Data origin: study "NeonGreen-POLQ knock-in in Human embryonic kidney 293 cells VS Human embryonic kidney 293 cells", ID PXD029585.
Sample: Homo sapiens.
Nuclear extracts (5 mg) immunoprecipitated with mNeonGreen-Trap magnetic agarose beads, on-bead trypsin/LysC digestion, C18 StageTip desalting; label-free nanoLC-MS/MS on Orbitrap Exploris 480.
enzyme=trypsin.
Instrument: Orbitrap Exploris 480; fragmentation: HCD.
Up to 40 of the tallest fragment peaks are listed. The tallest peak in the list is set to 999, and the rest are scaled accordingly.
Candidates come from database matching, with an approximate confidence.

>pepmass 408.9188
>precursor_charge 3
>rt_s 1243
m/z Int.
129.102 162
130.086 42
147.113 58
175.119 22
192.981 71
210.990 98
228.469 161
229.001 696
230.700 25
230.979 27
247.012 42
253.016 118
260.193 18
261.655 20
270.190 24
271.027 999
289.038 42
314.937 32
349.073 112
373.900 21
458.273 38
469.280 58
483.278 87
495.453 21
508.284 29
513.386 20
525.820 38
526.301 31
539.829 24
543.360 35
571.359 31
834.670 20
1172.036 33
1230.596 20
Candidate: RLTSLKEHIK (probable, 90%)
Mods: none | Calculated monoisotopic mass: 1223.7350 Da | Explained intensity: 21% | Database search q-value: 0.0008 | From protein: Zinc finger E-box-binding homeobox 2 (ZEB2, O60315) | Residues: 222-231 | Organism: Homo sapiens
Explained peaks:
147.113	y1 +K
260.193	y2 +I
526.301	y4 +EH
270.190	b2 +RL
458.273	b4 +TS
571.359	b5 +L
483.278	b8(2+) +KEH
539.829	b9(2+) +I
129.102	y1-18
130.086	y1-17
508.284	y4-18
469.280	y8-18(2+)
525.820	y9-18(2+)
543.360	a5